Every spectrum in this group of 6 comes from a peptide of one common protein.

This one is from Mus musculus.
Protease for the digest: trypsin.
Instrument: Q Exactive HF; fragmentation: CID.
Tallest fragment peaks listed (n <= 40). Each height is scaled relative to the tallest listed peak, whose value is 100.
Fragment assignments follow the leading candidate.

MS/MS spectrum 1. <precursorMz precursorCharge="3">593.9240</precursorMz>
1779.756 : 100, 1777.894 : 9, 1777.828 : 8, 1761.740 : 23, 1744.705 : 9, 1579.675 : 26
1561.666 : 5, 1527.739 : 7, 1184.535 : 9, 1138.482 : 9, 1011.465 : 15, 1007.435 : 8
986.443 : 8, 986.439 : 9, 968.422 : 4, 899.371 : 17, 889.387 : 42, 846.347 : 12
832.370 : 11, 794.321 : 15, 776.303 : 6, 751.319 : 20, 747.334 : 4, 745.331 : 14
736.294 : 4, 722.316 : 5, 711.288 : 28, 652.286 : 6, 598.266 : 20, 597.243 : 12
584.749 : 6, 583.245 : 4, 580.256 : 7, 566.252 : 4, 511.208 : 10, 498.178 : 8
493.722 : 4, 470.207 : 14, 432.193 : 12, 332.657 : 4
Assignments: 470.207 y3, 598.266 y4, 745.331 y5, 832.370 y6, 889.387 y7, 986.439 y8, 493.722 y8 2+, 1579.675 y13, 498.178 b4, 597.243 b5, 711.288 b6, 794.321 b7, 580.256 y4-H2O, 968.422 y8-H2O, 1561.666 y13-H2O, 846.347 y14-NH3 2+, 583.245 b11-NH3 2+, 1779.756 parent, 511.208 HC[Carbamidomethyl]VN internal
Putative peptide: AEHC[Carbamidomethyl]VNT[Dehydrated]PGSFQC[Carbamidomethyl]YK
Chance of being right: 0.90

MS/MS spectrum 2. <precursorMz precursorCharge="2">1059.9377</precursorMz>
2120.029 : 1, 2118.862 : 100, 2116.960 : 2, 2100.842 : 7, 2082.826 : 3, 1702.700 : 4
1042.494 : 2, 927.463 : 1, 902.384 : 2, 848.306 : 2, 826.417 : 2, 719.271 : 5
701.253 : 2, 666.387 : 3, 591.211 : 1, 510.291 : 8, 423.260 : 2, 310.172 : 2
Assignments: 310.172 y2, 423.260 y3, 510.291 y4, 666.387 y6, 826.417 y7, 927.463 y8, 1042.494 y9, 1702.700 y15, 902.384 y16 2+, 591.211 b5, 719.271 b7, 848.306 b8, 701.253 b7-H2O, 2118.862 parent
Putative peptide: EGETC[Propionamide]GAEDNDTC[Carbamidomethyl]GVSLYK
Chance of being right: 0.90

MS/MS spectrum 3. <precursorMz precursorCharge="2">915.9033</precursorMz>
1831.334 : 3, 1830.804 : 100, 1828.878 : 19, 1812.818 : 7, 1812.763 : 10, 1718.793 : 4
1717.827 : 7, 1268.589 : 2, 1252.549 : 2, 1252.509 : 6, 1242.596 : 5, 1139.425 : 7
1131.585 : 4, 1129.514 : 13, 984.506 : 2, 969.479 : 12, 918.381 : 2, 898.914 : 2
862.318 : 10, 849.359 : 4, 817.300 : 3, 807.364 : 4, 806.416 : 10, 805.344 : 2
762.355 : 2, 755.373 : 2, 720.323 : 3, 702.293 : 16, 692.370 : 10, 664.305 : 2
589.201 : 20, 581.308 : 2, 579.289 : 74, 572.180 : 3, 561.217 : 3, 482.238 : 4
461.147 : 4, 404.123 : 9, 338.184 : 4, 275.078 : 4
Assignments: 338.184 y2, 482.238 y4, 579.289 y5, 692.370 y6, 806.416 y7, 969.479 y8, 1129.514 y9, 1242.596 y10, 807.364 y14 2+, 275.078 b2, 404.123 b3, 461.147 b4, 589.201 b5, 702.293 b6, 862.318 b7, 1139.425 b9, 1252.509 b10, 572.180 b5-NH3
Putative peptide: [Carbamidomethyl]-C[Carbamidomethyl]GEGQLC[Carbamidomethyl]YNLPGSYR
Chance of being right: 0.85

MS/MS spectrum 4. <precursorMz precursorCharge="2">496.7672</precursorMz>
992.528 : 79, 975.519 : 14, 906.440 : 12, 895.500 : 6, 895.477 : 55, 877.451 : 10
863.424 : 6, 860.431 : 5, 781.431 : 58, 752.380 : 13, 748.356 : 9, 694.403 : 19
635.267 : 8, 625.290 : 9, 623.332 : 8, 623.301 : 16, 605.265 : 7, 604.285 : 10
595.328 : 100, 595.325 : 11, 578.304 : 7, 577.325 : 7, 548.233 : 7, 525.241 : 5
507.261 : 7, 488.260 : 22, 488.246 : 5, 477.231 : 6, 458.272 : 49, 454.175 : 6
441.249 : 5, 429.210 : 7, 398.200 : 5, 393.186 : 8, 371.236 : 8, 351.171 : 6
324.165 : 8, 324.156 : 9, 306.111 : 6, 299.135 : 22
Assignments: 371.236 y3, 458.272 y4, 595.328 y5, 694.403 y6, 781.431 y7, 895.477 y8, 299.135 b3, 398.200 b4, 441.249 y4-NH3, 577.325 y5-H2O, 578.304 y5-NH3, 877.451 y8-H2O, 604.285 b6-H2O, 605.265 b6-NH3, 488.260 parent-NH3 2+, 992.528 parent, 324.165 SVH internal
Putative peptide: PNSVHSVPR
Chance of being right: 0.99

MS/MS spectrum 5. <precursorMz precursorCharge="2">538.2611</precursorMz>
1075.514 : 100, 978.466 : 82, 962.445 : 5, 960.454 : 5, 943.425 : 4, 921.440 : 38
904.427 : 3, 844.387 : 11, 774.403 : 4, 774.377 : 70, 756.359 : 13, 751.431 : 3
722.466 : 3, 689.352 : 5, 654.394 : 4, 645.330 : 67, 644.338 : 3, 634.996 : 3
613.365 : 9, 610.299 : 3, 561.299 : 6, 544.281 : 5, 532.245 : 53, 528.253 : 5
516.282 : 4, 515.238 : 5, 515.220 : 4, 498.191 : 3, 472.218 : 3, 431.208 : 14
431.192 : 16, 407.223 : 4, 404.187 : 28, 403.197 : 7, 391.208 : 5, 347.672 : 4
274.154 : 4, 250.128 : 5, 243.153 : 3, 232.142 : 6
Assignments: 232.142 y2, 404.187 y4, 532.245 y5, 645.330 y6, 774.377 y7, 921.440 y8, 978.466 y9, 431.192 b4, 544.281 b5, 844.387 b8, 515.220 y5-NH3, 756.359 y7-H2O, 904.427 y8-NH3, 960.454 y9-H2O, 274.154 a3, 403.197 a4, 516.282 a5, 1075.514 parent
Putative peptide: PGFELQGDGR
Chance of being right: 0.99

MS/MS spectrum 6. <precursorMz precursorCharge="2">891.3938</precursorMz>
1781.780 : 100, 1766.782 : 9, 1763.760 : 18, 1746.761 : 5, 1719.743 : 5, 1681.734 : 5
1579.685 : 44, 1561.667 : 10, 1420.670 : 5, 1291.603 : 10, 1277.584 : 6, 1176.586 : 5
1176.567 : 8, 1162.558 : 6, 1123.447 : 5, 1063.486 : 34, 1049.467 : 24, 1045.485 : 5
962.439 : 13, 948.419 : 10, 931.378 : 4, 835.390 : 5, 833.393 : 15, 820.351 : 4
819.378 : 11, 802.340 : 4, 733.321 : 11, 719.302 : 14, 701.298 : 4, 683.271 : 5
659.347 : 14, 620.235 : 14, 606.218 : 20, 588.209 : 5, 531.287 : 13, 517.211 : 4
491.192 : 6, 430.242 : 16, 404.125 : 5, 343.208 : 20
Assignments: 343.208 y3, 430.242 y4, 531.287 y5, 659.347 y6, 833.393 y7, 962.439 y8, 1063.486 y9, 1176.567 y10, 1291.603 y11, 1579.685 y13, 491.192 b4, 606.218 b5, 719.302 b6, 820.351 b7, 1123.447 b9, 1045.485 y9-H2O, 1561.667 y13-H2O, 588.209 b5-H2O, 701.298 b6-H2O, 802.340 b7-H2O, 931.378 b8-H2O, 1781.780 parent, 404.125 C[Carbamidomethyl]QD internal, 517.211 C[Carbamidomethyl]QDI internal
Putative peptide: TTC[Carbamidomethyl]QDITEC[Propionamide]QTSPAR
Chance of being right: 0.90

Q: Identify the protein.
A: Fibulin-2 (Fbln2, P37889).

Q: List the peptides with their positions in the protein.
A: PNSVHSVPR (413-421), EGETCGAEDNDTCGVSLYK (488-506), PGFELQGDGR (623-632), AEHCVNTPGSFQCYK (770-784), CGEGQLCYNLPGSYR (906-920), TTCQDITECQTSPAR (1108-1122).

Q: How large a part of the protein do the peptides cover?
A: The coverage comes to 83 of 1221 residues, or 7%.